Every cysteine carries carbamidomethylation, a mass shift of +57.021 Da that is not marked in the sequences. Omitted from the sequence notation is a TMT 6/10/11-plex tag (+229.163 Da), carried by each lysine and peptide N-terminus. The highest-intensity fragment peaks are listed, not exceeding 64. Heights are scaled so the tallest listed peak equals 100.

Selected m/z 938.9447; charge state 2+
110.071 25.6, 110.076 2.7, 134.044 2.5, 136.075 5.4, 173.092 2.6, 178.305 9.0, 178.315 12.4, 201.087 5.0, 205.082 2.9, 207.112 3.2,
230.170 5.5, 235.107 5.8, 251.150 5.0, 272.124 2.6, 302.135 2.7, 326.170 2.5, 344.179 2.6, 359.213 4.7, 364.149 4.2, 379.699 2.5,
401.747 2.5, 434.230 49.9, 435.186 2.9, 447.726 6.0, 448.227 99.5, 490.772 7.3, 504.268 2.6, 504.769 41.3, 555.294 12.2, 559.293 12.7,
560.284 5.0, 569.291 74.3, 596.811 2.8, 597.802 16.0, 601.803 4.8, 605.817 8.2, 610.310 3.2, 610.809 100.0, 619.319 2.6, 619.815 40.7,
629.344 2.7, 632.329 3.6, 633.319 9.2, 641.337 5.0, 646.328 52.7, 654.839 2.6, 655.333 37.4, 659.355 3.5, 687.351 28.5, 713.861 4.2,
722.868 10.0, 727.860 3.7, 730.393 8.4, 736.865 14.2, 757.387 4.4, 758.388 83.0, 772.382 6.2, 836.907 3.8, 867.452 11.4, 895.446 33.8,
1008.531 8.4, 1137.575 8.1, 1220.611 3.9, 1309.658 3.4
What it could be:
1. EAEQAHLETAYAEAD | 0.99
Precursor mass error: +3.1 ppm
Bond coverage: 13 of 14
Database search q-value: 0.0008
Protein's organism: Arabidopsis thaliana
Order taken from the database: A2-E3
Marked peaks:
610.809	b9-H2O++
758.388	b5
569.291	b8++
646.328	b10-H2O++
504.769	b7++
619.815	b9++
655.333	b10++
895.446	b6
687.351	b4
110.071	imm(H)
736.865	b11++
559.293	b3
867.452	a6
730.393	a5
1008.531	b7
1137.575	b8
772.382	b12++
235.107	internal AY
230.170	cleaved tag
136.075	imm(Y)
201.087	internal AE
560.284	b8-H2O++
251.150	internal HL
359.213	b1
364.149	internal YAE
1220.611	b9-H2O
836.907	b13++
727.860	b11-H2O++
659.355	a4
1309.658	b10
207.112	internal AY-CO
205.082	y2
435.186	internal AYAE
302.135	internal ETA
272.124	internal AEA
173.092	internal TA
344.179	internal LET
134.044	y1
326.170	internal LET-H2O

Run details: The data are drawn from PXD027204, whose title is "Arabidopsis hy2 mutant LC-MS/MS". The sample was obtained from Arabidopsis thaliana. Recorded for this sample: strain: Col-4; material: seedlings; genotype: wild type; medium: half-strength Murashige and Skoog, 1% sucrose, agar; fraction: 5. The digestion used trypsin. The fragmentation method was HCD, and the measurements were made on Orbitrap Fusion Lumos.